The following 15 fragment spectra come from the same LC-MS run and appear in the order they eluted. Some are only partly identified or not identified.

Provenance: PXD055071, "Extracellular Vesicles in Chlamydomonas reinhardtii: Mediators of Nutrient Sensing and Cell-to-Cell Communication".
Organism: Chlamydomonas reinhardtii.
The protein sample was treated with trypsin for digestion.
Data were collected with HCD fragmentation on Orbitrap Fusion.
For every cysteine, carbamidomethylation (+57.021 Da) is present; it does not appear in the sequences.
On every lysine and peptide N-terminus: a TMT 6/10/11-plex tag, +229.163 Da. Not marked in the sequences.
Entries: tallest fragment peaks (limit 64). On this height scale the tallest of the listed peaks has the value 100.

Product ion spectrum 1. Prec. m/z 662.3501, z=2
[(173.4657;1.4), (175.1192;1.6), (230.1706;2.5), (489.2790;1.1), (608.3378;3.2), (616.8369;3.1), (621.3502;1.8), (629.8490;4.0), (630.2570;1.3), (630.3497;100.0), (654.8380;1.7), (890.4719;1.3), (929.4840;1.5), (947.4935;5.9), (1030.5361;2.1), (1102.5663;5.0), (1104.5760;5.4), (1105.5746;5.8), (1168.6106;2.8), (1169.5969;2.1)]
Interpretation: M(ox)GGAATTGTVGR [probable]
Calculated mass: 1322.6815 Da; Taxon: Chlamydomonas reinhardtii; Observed mass: 1322.686 Da
Fragment assignments: y1 (175.1192); y5 (489.2790); y10 (890.4719); y11 (947.4935); y11-H2O (929.4840); parent-CH4SO²⁺ (630.3497); tag ion (230.1706)

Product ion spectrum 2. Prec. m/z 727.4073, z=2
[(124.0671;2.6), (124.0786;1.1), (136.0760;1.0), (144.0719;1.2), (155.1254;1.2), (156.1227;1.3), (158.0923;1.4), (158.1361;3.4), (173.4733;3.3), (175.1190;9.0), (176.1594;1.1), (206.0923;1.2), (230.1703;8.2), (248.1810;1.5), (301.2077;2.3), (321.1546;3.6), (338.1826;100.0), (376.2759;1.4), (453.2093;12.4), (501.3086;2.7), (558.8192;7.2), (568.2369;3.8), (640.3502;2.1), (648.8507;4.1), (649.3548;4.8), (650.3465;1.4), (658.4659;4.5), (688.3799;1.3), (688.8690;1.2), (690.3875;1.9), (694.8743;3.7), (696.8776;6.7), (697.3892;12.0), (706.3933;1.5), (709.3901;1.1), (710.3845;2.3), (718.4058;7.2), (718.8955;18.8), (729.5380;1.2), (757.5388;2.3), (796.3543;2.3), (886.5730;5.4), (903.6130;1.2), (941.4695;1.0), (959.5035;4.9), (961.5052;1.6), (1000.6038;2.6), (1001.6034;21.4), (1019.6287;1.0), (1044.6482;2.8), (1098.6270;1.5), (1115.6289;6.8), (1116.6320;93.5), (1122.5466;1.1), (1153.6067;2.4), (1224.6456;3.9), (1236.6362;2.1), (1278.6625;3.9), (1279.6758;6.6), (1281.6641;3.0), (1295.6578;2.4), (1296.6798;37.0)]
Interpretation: AKVEDDYR [confident]
Calculated mass: 1452.7978 Da; Taxon: Chlamydomonas reinhardtii; Observed mass: 1452.800 Da
Fragment assignments: y1 (175.1190); y2 (338.1826); y3 (453.2093); y4 (568.2369); y6 (796.3543); y7 (1153.6067); b1 (301.2077); b2 (658.4659); b3 (757.5388); b4 (886.5730); b5 (1001.6034); b5²⁺ (501.3086); b6 (1116.6320); b6²⁺ (558.8192); b7²⁺ (640.3502); y1-NH3 (158.0923); y2-NH3 (321.1546); b6-H2O (1098.6270); a3 (729.5380); parent-H2O²⁺ (718.4058); parent-NH3²⁺ (718.8955); immonium Y (136.0760); tag ion (230.1703)

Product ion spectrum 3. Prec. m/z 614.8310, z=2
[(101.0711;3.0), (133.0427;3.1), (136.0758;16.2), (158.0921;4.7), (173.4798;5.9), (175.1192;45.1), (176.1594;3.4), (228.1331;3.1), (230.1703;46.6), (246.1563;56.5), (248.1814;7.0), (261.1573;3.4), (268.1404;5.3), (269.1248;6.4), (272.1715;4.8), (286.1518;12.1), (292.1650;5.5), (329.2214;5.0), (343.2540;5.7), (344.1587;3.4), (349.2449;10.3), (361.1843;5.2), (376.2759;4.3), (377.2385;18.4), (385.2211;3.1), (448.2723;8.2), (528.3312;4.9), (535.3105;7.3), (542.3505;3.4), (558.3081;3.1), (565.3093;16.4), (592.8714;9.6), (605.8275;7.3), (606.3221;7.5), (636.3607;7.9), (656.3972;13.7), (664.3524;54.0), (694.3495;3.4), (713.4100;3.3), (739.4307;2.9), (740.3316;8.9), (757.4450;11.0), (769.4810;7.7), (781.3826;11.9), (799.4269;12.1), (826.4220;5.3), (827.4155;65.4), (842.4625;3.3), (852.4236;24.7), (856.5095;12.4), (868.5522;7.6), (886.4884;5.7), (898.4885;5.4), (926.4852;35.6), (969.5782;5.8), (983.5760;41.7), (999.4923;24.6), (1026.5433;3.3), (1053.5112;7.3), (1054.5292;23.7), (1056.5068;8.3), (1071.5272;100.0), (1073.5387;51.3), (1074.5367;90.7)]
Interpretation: FASEYVQR [confident]
Calculated mass: 1227.6451 Da; Taxon: Chlamydomonas reinhardtii; Observed mass: 1227.647 Da
Fragment assignments: y1 (175.1192); y4 (565.3093); y5 (694.3495); y6 (781.3826); y7 (852.4236); b1 (377.2385); b2 (448.2723); b3 (535.3105); b4 (664.3524); b5 (827.4155); b6 (926.4852); b7 (1054.5292); y1-NH3 (158.0921); y2-NH3 (286.1518); y3-NH3 (385.2211); a1 (349.2449); a6 (898.4885); a7 (1026.5433); parent-H2O²⁺ (605.8275); parent-NH3²⁺ (606.3221); immonium Q (101.0711); immonium Y (136.0758); tag ion (230.1703)

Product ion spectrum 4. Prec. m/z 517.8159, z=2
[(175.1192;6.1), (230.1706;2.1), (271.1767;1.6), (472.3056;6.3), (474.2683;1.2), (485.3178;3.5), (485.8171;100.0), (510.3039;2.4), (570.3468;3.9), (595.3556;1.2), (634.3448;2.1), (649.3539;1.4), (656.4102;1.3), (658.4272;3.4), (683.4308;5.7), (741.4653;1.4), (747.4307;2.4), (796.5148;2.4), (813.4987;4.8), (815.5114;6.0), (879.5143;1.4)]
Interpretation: M(ox)ASVLLR [probable]
Calculated mass: 1033.6157 Da; Observed mass: 1033.617 Da
Fragment assignments: y1 (175.1192); y6 (658.4272); b4 (634.3448); b5 (747.4307); y2-NH3 (271.1767); b4-CH4SO (570.3468); b5-CH4SO (683.4308); b6-CH4SO (796.5148); parent-CH4SO²⁺ (485.8171); tag ion (230.1706)

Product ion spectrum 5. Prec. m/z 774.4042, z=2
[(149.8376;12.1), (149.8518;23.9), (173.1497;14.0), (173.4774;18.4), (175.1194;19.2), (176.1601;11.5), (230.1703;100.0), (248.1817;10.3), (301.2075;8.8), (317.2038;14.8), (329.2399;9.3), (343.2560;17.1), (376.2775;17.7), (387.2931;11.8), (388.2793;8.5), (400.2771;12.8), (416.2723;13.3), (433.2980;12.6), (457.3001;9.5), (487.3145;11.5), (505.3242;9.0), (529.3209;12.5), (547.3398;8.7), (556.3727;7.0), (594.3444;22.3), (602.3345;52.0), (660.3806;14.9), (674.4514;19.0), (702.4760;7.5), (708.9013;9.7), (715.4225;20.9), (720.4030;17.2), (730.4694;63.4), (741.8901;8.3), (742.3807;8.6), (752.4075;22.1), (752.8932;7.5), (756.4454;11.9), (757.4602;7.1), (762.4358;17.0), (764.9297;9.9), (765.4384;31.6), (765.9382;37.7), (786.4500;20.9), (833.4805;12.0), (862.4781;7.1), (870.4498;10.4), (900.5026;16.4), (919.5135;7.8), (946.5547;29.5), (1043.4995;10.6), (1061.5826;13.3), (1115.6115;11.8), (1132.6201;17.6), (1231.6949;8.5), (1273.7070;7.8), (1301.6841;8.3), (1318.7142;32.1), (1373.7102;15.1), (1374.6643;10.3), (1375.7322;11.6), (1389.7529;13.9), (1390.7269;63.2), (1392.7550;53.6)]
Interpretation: AVYDYSDEK [probable]
Calculated mass: 1546.7921 Da; Taxon: Chlamydomonas reinhardtii; Observed mass: 1546.794 Da
Fragment assignments: y1 (376.2775); y2 (505.3242); y5 (870.4498); b1 (301.2075); b2 (400.2771); b7 (1043.4995); y2-H2O (487.3145); y3-H2O (602.3345); tag ion (230.1703)

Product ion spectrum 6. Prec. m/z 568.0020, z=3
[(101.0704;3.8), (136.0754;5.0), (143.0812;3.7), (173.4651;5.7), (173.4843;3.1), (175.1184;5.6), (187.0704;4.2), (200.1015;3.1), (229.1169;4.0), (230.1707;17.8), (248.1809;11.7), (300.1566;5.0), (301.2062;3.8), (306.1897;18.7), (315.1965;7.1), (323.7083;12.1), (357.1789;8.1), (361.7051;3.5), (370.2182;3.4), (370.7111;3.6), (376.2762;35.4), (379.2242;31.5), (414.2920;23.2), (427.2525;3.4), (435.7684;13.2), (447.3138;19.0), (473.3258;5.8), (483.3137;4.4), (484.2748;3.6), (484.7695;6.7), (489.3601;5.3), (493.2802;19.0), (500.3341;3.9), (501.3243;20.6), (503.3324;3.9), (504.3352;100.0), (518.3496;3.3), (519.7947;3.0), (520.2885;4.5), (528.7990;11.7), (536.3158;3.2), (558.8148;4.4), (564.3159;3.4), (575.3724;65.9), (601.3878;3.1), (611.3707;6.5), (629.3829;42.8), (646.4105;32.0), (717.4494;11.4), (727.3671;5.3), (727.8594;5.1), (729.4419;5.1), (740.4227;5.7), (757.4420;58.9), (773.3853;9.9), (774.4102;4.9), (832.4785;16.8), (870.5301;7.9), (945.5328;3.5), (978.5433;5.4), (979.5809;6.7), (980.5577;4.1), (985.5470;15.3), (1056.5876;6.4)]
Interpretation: AISQQLDAAAGAK [confident]
Calculated mass: 1700.9827 Da; Taxon: Chlamydomonas reinhardtii; Observed mass: 1700.984 Da
Fragment assignments: y1 (376.2762); y2 (447.3138); y3 (504.3352); y4 (575.3724); y5 (646.4105); y5²⁺ (323.7083); y6 (717.4494); y7 (832.4785); b1 (301.2062); b2 (414.2920); b3 (501.3243); b4 (629.3829); b5 (757.4420); b6 (870.5301); b7 (985.5470); b8 (1056.5876); y5-NH3²⁺ (315.1965); y9-NH3²⁺ (528.7990); b3-H2O (483.3137); b4-H2O (611.3707); b5-NH3 (740.4227); a3 (473.3258); a4 (601.3878); a5 (729.4419); AA internal (143.0812); DA internal (187.0704); AAG internal (200.1015); LD internal (229.1169); LDA internal (300.1566); QLD internal (357.1789); immonium Q (101.0704); tag ion (230.1707)

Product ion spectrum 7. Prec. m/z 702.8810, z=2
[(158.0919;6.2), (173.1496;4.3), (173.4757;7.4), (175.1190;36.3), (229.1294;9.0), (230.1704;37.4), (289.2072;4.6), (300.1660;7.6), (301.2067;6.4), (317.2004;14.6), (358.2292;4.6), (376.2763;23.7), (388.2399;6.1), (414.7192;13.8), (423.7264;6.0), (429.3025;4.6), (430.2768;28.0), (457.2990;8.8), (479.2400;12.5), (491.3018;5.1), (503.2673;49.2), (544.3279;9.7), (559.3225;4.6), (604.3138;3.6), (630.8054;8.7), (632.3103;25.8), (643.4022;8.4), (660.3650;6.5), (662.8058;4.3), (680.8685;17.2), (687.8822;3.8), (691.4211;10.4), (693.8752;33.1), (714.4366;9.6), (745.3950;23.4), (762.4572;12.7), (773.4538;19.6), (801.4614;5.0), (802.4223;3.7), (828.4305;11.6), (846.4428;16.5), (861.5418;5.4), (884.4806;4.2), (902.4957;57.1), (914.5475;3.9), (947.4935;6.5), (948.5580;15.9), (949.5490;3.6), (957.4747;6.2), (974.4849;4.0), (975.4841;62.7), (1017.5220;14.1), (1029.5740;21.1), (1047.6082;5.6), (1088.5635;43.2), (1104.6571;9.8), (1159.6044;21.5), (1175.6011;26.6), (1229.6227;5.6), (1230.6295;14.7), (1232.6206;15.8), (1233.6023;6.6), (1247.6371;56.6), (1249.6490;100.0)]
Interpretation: SADELTELAAR [confident]
Calculated mass: 1403.7459 Da; Taxon: Chlamydomonas reinhardtii; Observed mass: 1403.747 Da
Fragment assignments: y1 (175.1190); y4 (430.2768); y5 (559.3225); y6 (660.3650); y7 (773.4538); y8 (902.4957); y9 (1017.5220); b1 (317.2004); b2 (388.2399); b3 (503.2673); b4 (632.3103); b5 (745.3950); b6 (846.4428); b7 (975.4841); b8 (1088.5635); b9 (1159.6044); b10 (1230.6295); y1-NH3 (158.0919); y2-NH3 (229.1294); y3-NH3 (300.1660); y8-H2O (884.4806); b6-H2O (828.4305); b7-H2O (957.4747); a1 (289.2072); a4 (604.3138); a7 (947.4935); parent-H2O²⁺ (693.8752); tag ion (230.1704)
Probable co-eluting peptide: AGVSVASLDK, charge 2, m/z 702.93; its peaks: b2 (358.2292); y1 (376.2763); b3 (457.2990); y2 (491.3018); b4 (544.3279); b5 (643.4022); y4 (691.4211); b6 (714.4366); y5 (762.4572); b8 (914.5475); y7 (948.5580); b9 (1029.5740)

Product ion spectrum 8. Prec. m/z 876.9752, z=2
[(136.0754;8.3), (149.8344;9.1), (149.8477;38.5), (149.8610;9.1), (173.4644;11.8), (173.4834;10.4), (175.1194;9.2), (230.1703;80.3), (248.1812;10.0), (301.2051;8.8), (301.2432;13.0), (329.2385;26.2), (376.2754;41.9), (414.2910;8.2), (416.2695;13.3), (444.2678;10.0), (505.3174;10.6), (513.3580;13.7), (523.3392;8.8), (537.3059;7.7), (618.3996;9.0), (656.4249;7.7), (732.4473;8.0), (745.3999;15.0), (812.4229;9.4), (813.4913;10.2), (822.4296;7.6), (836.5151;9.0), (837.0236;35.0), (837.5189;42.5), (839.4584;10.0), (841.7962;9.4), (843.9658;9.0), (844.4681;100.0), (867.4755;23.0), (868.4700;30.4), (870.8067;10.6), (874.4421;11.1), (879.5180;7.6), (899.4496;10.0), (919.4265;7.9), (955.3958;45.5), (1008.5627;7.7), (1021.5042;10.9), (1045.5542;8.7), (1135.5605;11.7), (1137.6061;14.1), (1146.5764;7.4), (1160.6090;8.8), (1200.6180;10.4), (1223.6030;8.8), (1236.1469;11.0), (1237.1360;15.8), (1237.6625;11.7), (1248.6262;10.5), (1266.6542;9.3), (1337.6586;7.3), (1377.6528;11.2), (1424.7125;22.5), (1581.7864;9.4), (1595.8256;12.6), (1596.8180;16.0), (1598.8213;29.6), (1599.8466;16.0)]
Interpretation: VSAEEEFNLEK [confident]
Calculated mass: 1751.9347 Da; Taxon: Chlamydomonas reinhardtii; Observed mass: 1751.936 Da
Fragment assignments: y1 (376.2754); y2 (505.3174); y3 (618.3996); y4 (732.4473); y5 (879.5180); y6 (1008.5627); y7 (1137.6061); y8 (1266.6542); y9 (1337.6586); y10 (1424.7125); b1 (329.2385); b2 (416.2695); b5 (745.3999); b6 (874.4421); b7 (1021.5042); b8 (1135.5605); b9 (1248.6262); b10 (1377.6528); a1 (301.2432); parent-NH3²⁺ (868.4700); tag ion (230.1703)

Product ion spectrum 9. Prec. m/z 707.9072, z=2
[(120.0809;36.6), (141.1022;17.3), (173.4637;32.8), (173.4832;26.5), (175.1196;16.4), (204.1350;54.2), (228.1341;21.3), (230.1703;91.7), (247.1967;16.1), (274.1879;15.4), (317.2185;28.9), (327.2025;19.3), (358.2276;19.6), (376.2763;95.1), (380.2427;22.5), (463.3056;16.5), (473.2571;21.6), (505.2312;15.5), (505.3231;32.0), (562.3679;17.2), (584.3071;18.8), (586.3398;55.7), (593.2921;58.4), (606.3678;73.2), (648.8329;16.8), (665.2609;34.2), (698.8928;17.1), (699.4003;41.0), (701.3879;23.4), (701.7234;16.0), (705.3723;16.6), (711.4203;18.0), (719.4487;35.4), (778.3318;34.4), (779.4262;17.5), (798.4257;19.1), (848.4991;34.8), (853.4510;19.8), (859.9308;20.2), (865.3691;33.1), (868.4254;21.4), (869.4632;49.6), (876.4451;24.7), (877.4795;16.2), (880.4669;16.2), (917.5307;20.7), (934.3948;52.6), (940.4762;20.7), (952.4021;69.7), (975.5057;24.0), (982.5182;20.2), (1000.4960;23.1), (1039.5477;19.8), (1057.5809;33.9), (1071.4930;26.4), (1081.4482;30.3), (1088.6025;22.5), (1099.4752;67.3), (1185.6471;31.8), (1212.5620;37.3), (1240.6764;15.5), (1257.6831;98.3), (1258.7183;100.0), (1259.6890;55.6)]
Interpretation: QNSFFSVK [probable]
Calculated mass: 1413.8022 Da; Taxon: Chlamydomonas reinhardtii; Observed mass: 1413.800 Da
Fragment assignments: y1 (376.2763); y3 (562.3679); y7 (1057.5809); b1 (358.2276); b5 (853.4510); b6 (940.4762); b7 (1039.5477); parent-H2O²⁺ (698.8928); parent-NH3²⁺ (699.4003); immonium F (120.0809); tag ion (230.1703)

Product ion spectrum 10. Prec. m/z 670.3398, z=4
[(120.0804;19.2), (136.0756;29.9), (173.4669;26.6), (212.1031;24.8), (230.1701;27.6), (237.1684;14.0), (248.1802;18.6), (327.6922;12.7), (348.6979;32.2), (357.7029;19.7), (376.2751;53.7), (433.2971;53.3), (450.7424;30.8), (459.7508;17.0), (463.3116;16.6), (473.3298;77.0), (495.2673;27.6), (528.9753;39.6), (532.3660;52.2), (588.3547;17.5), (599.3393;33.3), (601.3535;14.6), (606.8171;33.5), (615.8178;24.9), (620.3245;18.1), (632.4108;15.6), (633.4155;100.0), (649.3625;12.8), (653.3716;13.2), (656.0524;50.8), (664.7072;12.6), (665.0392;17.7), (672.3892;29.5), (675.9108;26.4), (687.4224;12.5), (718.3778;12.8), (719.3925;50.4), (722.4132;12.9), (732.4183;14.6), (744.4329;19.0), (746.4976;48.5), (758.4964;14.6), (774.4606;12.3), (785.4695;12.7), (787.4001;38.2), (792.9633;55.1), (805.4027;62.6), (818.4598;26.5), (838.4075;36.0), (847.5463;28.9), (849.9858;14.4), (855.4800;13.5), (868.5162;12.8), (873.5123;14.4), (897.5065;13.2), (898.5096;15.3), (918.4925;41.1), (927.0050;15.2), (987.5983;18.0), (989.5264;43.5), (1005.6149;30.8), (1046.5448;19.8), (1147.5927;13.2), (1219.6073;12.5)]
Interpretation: ADGFVVQTGDPDGPADGYVDPK [probable]
Calculated mass: 2677.3277 Da; Taxon: Chlamydomonas reinhardtii; Observed mass: 2677.330 Da
Fragment assignments: y1 (376.2751); y2 (473.3298); y2²⁺ (237.1684); y3 (588.3547); y4 (687.4224); b4 (620.3245); b5 (719.3925); b6 (818.4598); b10 (1219.6073); y10-NH3²⁺ (615.8178); immonium F (120.0804); immonium Y (136.0756); tag ion (230.1701)

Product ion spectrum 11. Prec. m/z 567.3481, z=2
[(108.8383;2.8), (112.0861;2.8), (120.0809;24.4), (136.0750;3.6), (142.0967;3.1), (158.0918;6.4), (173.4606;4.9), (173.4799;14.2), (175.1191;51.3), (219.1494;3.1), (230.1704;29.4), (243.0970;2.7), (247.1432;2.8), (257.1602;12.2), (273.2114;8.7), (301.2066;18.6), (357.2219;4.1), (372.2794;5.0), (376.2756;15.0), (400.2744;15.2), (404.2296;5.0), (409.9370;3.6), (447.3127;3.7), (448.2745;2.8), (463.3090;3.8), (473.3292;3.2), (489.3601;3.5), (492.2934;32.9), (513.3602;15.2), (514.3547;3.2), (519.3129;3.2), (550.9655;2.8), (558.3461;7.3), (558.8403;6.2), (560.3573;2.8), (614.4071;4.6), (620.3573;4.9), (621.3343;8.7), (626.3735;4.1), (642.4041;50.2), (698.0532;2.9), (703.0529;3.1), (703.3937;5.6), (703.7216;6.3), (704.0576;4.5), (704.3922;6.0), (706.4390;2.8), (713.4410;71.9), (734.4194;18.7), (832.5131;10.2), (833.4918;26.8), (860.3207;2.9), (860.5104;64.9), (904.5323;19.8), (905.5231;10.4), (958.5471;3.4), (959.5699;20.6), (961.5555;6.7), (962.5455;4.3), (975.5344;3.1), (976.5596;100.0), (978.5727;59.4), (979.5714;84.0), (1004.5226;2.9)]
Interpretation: AVLEAFVR [confident]
Calculated mass: 1132.6807 Da; Taxon: Chlamydomonas reinhardtii; Observed mass: 1132.682 Da
Fragment assignments: y1 (175.1191); y4 (492.2934); y5 (621.3343); y6 (734.4194); y7 (833.4918); b1 (301.2066); b2 (400.2744); b3 (513.3602); b4 (642.4041); b5 (713.4410); b6 (860.5104); b7 (959.5699); y1-NH3 (158.0918); y2-NH3 (257.1602); y3-NH3 (404.2296); a1 (273.2114); a2 (372.2794); a4 (614.4071); a6 (832.5131); parent-H2O²⁺ (558.3461); parent-NH3²⁺ (558.8403); FV-CO internal (219.1494); FV internal (247.1432); immonium R-NH3 (112.0861); immonium F (120.0809); tag ion (230.1704)

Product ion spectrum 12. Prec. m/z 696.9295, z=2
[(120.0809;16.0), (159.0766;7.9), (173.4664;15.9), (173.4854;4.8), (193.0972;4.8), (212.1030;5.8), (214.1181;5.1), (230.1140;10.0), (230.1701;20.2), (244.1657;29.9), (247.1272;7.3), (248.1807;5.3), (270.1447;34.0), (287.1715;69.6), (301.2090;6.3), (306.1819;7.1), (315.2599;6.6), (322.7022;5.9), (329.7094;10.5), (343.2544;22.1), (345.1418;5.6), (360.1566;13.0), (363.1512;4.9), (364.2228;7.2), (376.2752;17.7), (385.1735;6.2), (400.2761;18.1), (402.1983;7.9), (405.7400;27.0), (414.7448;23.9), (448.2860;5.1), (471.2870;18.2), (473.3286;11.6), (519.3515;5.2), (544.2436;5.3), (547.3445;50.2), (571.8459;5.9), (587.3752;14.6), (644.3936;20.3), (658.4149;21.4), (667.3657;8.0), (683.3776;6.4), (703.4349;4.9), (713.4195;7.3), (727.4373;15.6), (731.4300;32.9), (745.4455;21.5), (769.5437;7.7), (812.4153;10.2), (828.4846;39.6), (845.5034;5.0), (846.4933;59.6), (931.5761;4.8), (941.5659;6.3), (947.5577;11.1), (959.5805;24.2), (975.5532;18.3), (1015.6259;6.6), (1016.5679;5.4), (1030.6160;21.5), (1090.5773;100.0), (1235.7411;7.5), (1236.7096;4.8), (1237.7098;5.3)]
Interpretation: LVDEFLAK [possible]
Observed mass: 1391.844 Da
Fragment assignments: y1 (376.2752); b1 (343.2544); a1 (315.2599); immonium F (120.0809); tag ion (230.1701)

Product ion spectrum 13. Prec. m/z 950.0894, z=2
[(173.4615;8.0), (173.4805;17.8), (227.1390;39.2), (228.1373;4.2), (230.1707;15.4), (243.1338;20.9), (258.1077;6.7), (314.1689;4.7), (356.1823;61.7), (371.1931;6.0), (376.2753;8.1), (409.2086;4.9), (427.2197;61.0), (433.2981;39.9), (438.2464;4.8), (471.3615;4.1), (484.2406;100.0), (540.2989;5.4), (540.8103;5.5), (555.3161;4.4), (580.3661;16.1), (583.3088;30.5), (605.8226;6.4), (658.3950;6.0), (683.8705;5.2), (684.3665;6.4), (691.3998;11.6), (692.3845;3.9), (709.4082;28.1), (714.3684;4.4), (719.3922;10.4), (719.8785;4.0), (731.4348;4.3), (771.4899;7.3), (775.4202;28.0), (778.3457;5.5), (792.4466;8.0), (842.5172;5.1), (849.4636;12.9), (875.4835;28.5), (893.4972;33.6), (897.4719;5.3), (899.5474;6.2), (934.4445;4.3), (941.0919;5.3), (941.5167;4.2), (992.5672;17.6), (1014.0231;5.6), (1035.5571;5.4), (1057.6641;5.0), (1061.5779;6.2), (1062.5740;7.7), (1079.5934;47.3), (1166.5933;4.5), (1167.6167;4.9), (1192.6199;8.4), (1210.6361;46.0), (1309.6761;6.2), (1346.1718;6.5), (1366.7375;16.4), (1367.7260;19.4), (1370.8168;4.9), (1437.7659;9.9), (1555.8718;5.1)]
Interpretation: SVLELAGVQNVLAK [probable]
Calculated mass: 1898.1606 Da; Observed mass: 1898.164 Da
Fragment assignments: y1 (376.2753); y8 (1057.6641); y11 (1370.8168); b4 (658.3950); b5 (771.4899); b6 (842.5172); b7 (899.5474); parent-H2O²⁺ (941.0919); tag ion (230.1707)

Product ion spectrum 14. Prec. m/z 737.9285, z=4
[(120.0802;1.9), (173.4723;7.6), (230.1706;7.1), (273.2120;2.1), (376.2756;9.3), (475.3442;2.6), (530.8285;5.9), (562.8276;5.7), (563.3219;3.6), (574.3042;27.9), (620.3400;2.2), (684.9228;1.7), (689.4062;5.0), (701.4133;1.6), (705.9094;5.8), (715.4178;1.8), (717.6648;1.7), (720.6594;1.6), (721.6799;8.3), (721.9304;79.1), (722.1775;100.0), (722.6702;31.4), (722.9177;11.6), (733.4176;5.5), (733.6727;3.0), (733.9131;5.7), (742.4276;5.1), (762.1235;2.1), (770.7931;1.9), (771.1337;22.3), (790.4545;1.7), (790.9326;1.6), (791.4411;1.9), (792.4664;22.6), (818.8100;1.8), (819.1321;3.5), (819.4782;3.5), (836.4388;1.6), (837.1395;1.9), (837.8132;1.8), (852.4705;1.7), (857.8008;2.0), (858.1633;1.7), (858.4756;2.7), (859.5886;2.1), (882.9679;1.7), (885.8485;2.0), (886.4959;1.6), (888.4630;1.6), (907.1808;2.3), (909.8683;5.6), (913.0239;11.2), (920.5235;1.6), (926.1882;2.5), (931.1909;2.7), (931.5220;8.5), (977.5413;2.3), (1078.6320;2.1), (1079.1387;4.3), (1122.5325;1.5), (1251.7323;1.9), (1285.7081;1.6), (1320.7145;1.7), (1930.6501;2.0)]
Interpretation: AASDPGGLLKDLLDEKM(ox)DK [probable]
Calculated mass: 2947.6711 Da; Taxon: Chlamydomonas reinhardtii; Observed mass: 2947.685 Da
Fragment assignments: y1 (376.2756); y5²⁺ (562.8276); y6²⁺ (620.3400); y8²⁺ (733.4176); y9²⁺ (790.9326); y15³⁺ (792.4664); b4 (574.3042); b10²⁺ (684.9228); b11²⁺ (742.4276); b14²⁺ (913.0239); b15²⁺ (977.5413); b16³⁺ (771.1337); b18³⁺ (858.4756); b11-NH3²⁺ (733.9131); b12-NH3²⁺ (790.4545); a1 (273.2120); parent-CH4SO⁴⁺ (721.9304); parent-NH3⁴⁺ (733.6727); LDEK internal (715.4178); tag ion (230.1706); parent-CH4SO⁴⁺ M+1 (722.1775); y9²⁺ M+1 (791.4411)

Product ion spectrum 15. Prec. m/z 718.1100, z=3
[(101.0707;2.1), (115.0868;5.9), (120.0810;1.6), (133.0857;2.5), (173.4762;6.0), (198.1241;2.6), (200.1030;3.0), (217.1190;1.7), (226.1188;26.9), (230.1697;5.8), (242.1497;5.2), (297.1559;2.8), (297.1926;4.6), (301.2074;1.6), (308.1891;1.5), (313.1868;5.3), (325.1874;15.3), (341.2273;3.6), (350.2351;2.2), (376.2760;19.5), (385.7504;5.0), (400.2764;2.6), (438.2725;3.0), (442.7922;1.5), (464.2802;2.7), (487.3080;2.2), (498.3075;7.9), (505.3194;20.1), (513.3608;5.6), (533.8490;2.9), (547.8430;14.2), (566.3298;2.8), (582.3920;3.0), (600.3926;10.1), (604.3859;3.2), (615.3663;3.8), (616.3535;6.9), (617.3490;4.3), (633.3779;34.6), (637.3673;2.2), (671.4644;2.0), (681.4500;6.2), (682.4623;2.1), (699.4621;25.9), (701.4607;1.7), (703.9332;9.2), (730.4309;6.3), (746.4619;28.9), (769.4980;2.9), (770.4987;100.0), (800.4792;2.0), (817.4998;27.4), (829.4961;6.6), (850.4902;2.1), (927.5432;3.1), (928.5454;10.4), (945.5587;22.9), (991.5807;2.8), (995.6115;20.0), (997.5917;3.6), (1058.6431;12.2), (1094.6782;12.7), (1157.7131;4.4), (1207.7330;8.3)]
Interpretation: AVLSVAPQVIQAIQEK [confident]
Calculated mass: 2151.3033 Da; Observed mass: 2151.308 Da
Fragment assignments: y1 (376.2760); y2 (505.3194); y3 (633.3779); y4 (746.4619); y5 (817.4998); y6 (945.5587); y7 (1058.6431); y8 (1157.7131); b1 (301.2074); b2 (400.2764); b3 (513.3608); b4 (600.3926); b5 (699.4621); b6 (770.4987); b8 (995.6115); b9 (1094.6782); y2-H2O (487.3080); y3-H2O (615.3663); y3-NH3 (616.3535); y3-H2O²⁺ (308.1891); y5-NH3 (800.4792); y6-H2O (927.5432); y6-H2O²⁺ (464.2802); b5-H2O (681.4500); a5 (671.4644); PQ-CO internal (198.1241); QA internal (200.1030); PQ internal (226.1188); IQ internal (242.1497); APQ internal (297.1559); IQA internal (313.1868); PQV internal (325.1874); PQVI internal (438.2725); PQVIQ internal (566.3298); PQVIQA internal (637.3673); immonium Q (101.0707); tag ion (230.1697)